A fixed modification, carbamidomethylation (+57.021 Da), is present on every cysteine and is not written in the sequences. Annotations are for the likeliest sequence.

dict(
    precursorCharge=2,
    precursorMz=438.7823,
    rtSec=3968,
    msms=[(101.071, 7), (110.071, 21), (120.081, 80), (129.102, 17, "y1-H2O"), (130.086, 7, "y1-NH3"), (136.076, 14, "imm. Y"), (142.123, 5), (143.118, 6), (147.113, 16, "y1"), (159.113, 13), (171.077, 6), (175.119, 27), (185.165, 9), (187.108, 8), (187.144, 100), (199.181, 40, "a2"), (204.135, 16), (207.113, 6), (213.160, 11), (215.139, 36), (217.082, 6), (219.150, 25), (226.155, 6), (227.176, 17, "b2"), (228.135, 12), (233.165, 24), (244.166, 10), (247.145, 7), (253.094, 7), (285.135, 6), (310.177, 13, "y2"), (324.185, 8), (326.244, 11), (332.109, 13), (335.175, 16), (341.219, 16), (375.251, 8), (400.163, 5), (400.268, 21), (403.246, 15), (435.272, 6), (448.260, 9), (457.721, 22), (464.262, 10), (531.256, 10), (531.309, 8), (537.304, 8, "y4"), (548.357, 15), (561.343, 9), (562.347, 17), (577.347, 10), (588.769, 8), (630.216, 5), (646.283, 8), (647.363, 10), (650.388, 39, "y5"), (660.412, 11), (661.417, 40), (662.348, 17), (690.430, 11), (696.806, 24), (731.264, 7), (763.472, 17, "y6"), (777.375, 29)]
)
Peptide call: LLLNLYK
How sure: 95%
Mods: none
Chemical formula: C43H73N9O10
Bonds covered: 5 of 6
Protein's organism: Cricetulus griseus
Residues whose order the peaks leave open: N4-L5
Likely co-fragmented peptide: TLVLLMGK, charge 2, m/z 437.78; its peaks: y2 204.14, b2 215.14, y3 335.18, y4 448.26, y5 561.34, y6 660.41

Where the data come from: The specimen is from Cricetulus griseus. Sample conditions: strain: CHO-K1GS (non-antibody producing); material: cell pellet; medium: CD FortiCHO with 4 mM L-glutamine; treatment: cycloheximide before harvest; dose: 100 µg/ml for 5 min; time: 96 h (exponential phase). Protease used: trypsin. Mass spectrometer Orbitrap Eclipse, fragmentation HCD.